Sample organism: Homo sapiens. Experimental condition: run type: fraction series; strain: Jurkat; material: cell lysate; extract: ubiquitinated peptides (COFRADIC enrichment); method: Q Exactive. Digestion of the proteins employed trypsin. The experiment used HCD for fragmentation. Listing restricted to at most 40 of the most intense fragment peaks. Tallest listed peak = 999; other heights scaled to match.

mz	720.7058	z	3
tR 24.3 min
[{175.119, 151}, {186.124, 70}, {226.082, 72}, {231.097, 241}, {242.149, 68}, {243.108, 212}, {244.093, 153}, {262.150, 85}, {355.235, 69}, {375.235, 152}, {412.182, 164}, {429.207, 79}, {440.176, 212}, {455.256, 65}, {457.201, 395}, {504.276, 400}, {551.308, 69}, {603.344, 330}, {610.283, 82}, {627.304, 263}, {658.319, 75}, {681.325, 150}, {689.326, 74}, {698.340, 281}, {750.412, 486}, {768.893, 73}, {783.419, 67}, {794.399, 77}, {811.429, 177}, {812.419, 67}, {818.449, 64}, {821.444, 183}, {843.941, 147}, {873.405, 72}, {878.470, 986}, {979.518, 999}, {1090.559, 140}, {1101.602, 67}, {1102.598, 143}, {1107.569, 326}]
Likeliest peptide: GGENVK(+42.01)AINQQTGAFVEISR 80%; else (+42.01)-GGENVKAINQQTGAFVEISR 15%
Source protein: Far upstream element-binding protein 2 (KHSRP, Q92945); Protein positions: 443-462; Neutral mass: 2159.096 Da
Assigned peaks (top candidate): {"y1": 175.119, "y2": 262.150, "y3": 375.235, "y4": 504.276, "y5": 603.344, "y6": 750.412, "y7": 821.444, "y8": 878.470, "y9": 979.518, "y10": 1107.569, "b3": 244.093, "b5": 457.201, "b6": 627.304, "b7": 698.340, "b8": 811.429, "y10-NH3": 1090.559, "y15-NH3++": 843.941, "b3-H2O": 226.082, "b5-NH3": 440.176, "b6-NH3": 610.283, "b7-NH3": 681.325, "b8-NH3": 794.399, "a5": 429.207, "internal K(+42.01)A": 242.149, "internal NQ": 243.108, "internal K(+42.01)AI": 355.235}